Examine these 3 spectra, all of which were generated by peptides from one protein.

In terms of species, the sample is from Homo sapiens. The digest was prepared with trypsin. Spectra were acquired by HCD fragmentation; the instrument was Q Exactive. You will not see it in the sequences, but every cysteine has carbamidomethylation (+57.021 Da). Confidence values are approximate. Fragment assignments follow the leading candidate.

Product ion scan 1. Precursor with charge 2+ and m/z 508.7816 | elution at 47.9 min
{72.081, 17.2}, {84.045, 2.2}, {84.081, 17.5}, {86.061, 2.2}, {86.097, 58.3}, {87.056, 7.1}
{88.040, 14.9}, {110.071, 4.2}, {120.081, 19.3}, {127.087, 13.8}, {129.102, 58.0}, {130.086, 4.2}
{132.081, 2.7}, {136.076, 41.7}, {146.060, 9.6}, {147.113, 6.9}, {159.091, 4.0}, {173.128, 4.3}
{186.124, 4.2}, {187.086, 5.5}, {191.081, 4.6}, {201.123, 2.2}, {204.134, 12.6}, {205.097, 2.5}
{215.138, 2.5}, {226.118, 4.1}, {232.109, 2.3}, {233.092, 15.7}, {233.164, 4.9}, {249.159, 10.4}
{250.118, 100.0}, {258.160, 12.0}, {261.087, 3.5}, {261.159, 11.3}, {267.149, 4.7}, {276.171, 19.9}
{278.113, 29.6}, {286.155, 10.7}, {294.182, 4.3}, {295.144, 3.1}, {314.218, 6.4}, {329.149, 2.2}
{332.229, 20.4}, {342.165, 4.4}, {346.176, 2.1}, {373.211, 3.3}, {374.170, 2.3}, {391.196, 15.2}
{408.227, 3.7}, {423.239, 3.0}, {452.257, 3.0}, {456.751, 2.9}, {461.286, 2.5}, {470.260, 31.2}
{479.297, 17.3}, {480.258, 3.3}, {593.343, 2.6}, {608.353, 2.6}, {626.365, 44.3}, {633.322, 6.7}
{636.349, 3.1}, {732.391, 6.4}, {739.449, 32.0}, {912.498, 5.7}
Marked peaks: 147.11 y(1) +K | 204.13 y(2) +G | 332.23 y(3) +K | 479.30 y(4) +F | 626.37 y(5) +F | 739.45 y(6) +I | 278.11 b(2) +NY | 391.20 b(3) +I | 129.10 y(1)-H2O | 130.09 y(1)-NH3 | 186.12 y(2)-H2O | 314.22 y(3)-H2O | 461.29 y(4)-H2O | 261.09 b(2)-NH3 | 374.17 b(3)-NH3 | 87.06 a(1) | 250.12 a(2) | 233.16 int(IF-CO) | 261.16 int(IF) | 267.15 int(FF-CO) | 276.17 int(FK) | 295.14 int(FF) | 408.23 int(IFF) | 423.24 int(FFK) | 480.26 int(FFKG) | 84.08 imm K-NH3 | 86.10 imm L/I | 120.08 imm F | 136.08 imm Y
Top hit: NYIFFKGK, 99%

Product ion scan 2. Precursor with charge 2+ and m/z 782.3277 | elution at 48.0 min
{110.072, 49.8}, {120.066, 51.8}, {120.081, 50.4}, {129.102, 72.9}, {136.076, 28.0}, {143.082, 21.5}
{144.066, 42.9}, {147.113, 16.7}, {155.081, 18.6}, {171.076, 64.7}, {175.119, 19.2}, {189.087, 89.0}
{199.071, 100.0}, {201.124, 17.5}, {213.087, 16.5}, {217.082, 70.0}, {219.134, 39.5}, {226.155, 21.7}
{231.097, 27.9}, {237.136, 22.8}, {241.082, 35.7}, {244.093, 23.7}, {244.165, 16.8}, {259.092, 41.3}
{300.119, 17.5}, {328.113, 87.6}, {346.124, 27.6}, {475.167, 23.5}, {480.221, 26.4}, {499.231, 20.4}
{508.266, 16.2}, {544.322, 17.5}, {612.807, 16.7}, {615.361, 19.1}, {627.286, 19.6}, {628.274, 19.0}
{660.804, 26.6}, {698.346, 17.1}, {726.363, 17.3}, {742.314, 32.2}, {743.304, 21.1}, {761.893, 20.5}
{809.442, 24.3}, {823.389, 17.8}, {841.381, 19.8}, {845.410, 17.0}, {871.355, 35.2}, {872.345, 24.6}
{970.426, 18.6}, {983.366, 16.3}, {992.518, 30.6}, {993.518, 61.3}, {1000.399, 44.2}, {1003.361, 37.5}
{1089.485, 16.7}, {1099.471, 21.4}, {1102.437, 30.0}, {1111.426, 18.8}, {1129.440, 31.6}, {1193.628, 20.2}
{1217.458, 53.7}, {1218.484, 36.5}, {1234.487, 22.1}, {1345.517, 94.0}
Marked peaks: 120.07 y(1) +T | 219.13 y(2) +V | 698.35 y(6) | 845.41 y(7) +F | 1089.49 y(9) +ED | 217.08 b(2) +DT | 346.12 b(3) +E | 475.17 b(4) +E | 1003.36 b(8) | 1102.44 b(9) +V | 1217.46 b(10) +D | 1345.52 b(11) +Q | 201.12 y(2)-H2O | 199.07 b(2)-H2O | 328.11 b(3)-H2O | 189.09 a(2) | 213.09 int(TE-H2O) | 231.10 int(TE) | 237.14 int(HV) | 241.08 int(EE-H2O) | 244.09 int(DQ) | 259.09 int(EE) | 480.22 int(HVDQ) | 499.23 int(DFHV) | 110.07 imm H | 120.08 imm F
Top hit: DTEEEDFHVDQVT, 99%

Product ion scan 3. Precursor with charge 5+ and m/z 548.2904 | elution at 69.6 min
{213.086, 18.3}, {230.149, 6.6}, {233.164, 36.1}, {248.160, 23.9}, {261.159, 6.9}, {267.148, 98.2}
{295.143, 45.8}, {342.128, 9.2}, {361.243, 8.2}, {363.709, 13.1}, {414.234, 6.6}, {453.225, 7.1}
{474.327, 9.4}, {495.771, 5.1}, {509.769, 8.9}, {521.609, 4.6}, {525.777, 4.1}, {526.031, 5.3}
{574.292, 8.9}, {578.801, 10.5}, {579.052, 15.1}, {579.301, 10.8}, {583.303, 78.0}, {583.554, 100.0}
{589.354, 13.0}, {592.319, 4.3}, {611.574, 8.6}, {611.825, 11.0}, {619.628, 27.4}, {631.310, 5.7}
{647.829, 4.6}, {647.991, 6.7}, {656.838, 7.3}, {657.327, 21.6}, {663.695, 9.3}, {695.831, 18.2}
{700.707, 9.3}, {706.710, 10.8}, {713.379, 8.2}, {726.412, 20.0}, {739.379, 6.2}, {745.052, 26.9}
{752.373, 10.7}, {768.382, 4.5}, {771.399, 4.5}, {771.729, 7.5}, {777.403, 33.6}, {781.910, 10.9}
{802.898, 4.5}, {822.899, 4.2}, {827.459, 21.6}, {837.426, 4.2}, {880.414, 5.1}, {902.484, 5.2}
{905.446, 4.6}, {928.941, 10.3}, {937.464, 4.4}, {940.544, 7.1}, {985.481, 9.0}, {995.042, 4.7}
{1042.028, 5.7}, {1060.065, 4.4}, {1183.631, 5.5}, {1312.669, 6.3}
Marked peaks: 248.16 y(2) +TK | 361.24 y(3) +I | 474.33 y(4) +I | 589.35 y(5) +D | 726.41 y(6) +H | 363.71 y(6)(2+) | 827.46 y(7) +T | 414.23 y(7)(2+) | 940.54 y(8) +L | 1183.63 y(10) +NE | 592.32 y(10)(2+) | 781.91 y(13)(2+) +HLE | 521.61 y(13)(3+) | 902.48 y(15)(2+) +LQ | 995.04 y(17)(2+) +GK | 663.70 y(17)(3+) | 706.71 y(18)(3+) +E | 745.05 y(19)(3+) +D | 777.40 y(20)(3+) +P | 295.14 b(2) +FF | 1312.67 b(11) | 656.84 b(11)(2+) | 713.38 b(12)(2+) +L | 230.15 y(2)-H2O | 837.43 y(14)-NH3(2+) | 579.30 b(10)-H2O(2+) | 647.83 b(11)-H2O(2+) | 267.15 a(2) | 213.09 int(PD) | 233.16 int(FL-CO) | 261.16 int(FL) | 342.13 int(PDE)
Top hit: FFLPDEGKLQHLENELTHDIITK, 99%

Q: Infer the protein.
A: Alpha-1-antitrypsin (SERPINA1, P01009).

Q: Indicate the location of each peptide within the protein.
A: NYIFFKGK (210-217), DTEEEDFHVDQVT (226-238), FFLPDEGKLQHLENELTHDIITK (276-298).

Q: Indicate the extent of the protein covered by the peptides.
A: Residue count: 44 covered of 418 total (11%).